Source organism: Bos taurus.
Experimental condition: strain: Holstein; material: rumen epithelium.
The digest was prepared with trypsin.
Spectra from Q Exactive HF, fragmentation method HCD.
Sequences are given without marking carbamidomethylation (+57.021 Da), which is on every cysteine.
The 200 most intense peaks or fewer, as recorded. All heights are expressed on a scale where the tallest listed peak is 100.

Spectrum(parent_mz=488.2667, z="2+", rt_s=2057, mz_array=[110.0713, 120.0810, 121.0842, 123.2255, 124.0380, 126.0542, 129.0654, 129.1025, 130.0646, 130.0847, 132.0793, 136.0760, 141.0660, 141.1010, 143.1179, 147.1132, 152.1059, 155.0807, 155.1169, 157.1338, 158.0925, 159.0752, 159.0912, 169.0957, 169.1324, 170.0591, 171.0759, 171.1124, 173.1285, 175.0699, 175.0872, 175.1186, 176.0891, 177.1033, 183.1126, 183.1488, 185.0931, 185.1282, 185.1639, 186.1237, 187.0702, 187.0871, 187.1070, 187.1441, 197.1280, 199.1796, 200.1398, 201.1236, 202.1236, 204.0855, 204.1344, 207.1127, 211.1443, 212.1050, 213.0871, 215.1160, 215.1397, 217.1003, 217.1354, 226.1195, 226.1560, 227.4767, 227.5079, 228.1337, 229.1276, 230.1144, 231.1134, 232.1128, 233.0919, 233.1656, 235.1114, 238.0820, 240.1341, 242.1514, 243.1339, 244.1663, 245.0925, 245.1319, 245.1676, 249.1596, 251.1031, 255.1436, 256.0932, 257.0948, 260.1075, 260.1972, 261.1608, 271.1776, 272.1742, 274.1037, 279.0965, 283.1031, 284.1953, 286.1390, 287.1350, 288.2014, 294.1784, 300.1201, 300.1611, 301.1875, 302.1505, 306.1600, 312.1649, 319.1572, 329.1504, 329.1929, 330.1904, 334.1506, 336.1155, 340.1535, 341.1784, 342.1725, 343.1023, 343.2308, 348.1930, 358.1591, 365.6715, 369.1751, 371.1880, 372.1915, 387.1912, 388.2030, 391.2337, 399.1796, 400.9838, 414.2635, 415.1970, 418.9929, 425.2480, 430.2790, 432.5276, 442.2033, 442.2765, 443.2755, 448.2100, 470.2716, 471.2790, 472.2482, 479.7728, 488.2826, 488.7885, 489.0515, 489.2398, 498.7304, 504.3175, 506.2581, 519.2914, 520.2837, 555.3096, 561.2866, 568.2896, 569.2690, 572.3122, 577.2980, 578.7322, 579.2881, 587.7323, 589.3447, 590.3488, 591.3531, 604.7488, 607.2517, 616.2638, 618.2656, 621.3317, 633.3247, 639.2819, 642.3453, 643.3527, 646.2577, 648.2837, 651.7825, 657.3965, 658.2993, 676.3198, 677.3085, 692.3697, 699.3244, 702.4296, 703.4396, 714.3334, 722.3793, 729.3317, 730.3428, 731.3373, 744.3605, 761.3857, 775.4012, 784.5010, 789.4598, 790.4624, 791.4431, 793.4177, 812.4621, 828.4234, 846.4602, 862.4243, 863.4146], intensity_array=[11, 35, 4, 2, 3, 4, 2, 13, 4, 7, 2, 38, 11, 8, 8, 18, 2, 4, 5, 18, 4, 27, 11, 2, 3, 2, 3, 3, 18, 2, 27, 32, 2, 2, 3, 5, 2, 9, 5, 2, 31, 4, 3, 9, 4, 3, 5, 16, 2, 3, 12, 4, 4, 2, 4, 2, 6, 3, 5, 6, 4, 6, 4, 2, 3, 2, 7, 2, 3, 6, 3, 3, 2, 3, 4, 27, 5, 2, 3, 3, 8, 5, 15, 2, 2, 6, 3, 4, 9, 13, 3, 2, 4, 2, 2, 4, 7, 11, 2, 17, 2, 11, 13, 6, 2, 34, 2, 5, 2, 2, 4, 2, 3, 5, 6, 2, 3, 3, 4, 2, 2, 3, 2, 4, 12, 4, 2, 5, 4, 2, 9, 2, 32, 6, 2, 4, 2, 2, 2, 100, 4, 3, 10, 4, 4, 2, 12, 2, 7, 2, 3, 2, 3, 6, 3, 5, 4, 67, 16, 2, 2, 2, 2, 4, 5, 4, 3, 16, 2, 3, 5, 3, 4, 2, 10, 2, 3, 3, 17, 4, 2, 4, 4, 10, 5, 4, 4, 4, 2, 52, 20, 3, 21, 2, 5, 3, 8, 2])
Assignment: GESLFLGPR [firm, 99%]
PTMs: none
Chemical formula: C44H70N12O13
Theoretical neutral mass: 974.5185 Da
Matched intensity: 32%
Bonds covered: 7 of 8
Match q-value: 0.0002
From protein: Tumor-associated calcium signal transducer 2 (TACSTD2, F1MSN2)
Measured neutral mass: 974.519 Da
Order taken from the database: G1-E2
Identified fragments: 120.0810 imm(F), 121.0842 imm(F) M+1, 158.0925 y1-NH3, 159.0752 a2, 175.1186 y1, 187.0702 b2, 255.1436 y2-NH3, 256.0932 b3-H2O, 257.0948 b3-H2O M+1, 272.1742 y2, 274.1037 b3, 312.1649 y3-NH3, 329.1929 y3, 348.1930 int SLF, 369.1751 b4-H2O, 387.1912 b4, 425.2480 y4-NH3, 442.2765 y4, 443.2755 y4 M+1, 572.3122 y5-NH3, 589.3447 y5, 590.3488 y5 M+1, 591.3531 y5 M+2, 702.4296 y6, 703.4396 y6 M+1, 789.4598 y7, 790.4624 y7 M+1